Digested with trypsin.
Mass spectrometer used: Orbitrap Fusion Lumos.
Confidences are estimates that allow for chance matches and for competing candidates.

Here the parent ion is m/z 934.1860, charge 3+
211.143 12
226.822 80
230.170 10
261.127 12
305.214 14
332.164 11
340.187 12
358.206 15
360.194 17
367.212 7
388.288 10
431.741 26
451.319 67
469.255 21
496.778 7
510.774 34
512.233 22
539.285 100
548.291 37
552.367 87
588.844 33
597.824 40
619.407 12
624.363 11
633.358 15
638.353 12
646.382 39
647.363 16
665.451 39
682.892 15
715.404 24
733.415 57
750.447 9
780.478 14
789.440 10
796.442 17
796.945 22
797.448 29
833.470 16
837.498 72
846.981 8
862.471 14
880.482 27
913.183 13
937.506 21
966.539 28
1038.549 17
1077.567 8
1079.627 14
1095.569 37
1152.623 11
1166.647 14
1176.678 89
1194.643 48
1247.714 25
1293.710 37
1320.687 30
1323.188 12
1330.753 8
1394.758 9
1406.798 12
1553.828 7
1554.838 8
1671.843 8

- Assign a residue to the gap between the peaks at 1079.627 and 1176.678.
  The gap is 97.051, which matches proline (P), residue mass 97.053.

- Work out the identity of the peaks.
  1176.678: y8; 552.367: y2; 837.498: y5; 451.319: y1; 733.415: b5; 1194.643: b10; 646.382: b4; 665.451: y3; 1095.569: b9; 1293.710: b11; 588.844: y8++; 966.539: y6; 880.482: b6; 1247.714: y9; 715.404: b5-H2O; 512.233: int(PLEGD); 937.506: b7; 1038.549: b8; 360.194: int(VIM[Oxidation]); 1166.647: a10; 862.471: b6-H2O; 305.214: intact tag; 1079.627: y7; 780.478: y4; 211.143: int(PL); 340.187: int(PLE); 1406.798: b12; 261.127: int(IM[Oxidation]); 332.164: int(IM[Oxidation]A); 624.363: y9++; 1394.758: y10; 1077.567: b9-H2O; 1554.838: b13 13C; 1330.753: y10-CH4SO; 1553.828: b13

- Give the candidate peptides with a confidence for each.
  [TMTpro]-GGNLSFGTGVVIM[Oxidation]APLEGDITK[TMTpro] (confidence 0.99)

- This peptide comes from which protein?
  Uncharacterized protein (Bd2005, Q6MLK3), residues 117 to 138.

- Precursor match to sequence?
  The m/z should be 934.1852 in theory, so the error is +0.9 ppm.

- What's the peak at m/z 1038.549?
  The peak at m/z 1038.549 belongs to b8, i.e. the first 8 residues (GGNLSFGT), charge 1+.